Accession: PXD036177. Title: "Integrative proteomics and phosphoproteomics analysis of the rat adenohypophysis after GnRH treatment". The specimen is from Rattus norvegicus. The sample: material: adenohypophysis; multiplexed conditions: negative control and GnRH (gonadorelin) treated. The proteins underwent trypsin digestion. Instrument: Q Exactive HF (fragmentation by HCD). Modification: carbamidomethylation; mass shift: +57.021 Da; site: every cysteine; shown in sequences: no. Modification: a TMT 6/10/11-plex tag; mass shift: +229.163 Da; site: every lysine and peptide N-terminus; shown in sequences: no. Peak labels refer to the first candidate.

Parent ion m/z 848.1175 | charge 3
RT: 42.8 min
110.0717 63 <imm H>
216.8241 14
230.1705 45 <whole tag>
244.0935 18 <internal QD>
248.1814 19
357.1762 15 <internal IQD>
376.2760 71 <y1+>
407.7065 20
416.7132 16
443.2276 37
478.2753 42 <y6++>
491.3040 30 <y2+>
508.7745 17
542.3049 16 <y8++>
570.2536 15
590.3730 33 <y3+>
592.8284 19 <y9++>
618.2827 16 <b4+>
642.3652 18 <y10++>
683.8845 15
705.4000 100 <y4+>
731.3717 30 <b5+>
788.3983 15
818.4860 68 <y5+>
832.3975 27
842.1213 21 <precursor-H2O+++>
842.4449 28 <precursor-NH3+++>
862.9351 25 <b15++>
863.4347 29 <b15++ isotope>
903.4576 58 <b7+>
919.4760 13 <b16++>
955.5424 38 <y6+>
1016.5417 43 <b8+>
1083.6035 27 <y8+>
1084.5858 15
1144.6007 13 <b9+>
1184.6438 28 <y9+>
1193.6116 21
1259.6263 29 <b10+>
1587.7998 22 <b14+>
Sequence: GGCNITAIQDVTGAHIDVDK (confident)
Mods: only the fixed ones
Calculated mass: 2541.3263 Da
Error: +1.7 ppm
Neutral mass: 2541.331 Da